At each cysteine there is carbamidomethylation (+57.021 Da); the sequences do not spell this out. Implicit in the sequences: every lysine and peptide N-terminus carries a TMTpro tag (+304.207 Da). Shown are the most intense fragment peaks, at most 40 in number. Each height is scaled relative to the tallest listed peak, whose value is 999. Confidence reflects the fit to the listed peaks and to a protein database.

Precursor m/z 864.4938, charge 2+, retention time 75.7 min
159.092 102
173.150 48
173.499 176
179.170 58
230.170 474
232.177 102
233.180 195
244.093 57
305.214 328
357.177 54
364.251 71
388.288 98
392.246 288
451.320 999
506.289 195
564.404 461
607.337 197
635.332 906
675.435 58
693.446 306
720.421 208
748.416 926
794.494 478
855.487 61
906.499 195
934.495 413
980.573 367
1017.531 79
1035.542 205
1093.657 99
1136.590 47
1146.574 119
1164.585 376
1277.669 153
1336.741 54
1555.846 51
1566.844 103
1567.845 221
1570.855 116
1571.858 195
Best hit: SNELWTEIK - high
Modifications: only the fixed ones
Calculated mass: 1726.9751 Da
Bonds covered: 8 of 8
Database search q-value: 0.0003
Organism: Rattus norvegicus
Order not fixed by the main ion series: none
Peaks accounted for: 159.09 = immonium W | 244.09 = internal NE | 305.21 = cleaved tag | 357.18 = internal NEL | 364.25 = a1 | 392.25 = b1 | 451.32 = y1 | 506.29 = b2 | 564.40 = y2 | 607.34 = a3 | 635.33 = b3 | 675.44 = y3-H2O | 693.45 = y3 | 720.42 = a4 | 748.42 = b4 | 794.49 = y4 | 855.49 = p-H2O^2 | 906.50 = a5 | 934.50 = b5 | 980.57 = y5 | 1017.53 = b6-H2O | 1035.54 = b6 | 1093.66 = y6 | 1136.59 = a7 | 1146.57 = b7-H2O | 1164.59 = b7 | 1277.67 = b8 | 1336.74 = y8

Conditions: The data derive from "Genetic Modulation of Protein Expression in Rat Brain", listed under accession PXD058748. The material is from Rattus norvegicus. Recorded for this sample: material: whole brain. Digestion: trypsin. Instrument: Orbitrap Fusion; fragmentation: HCD.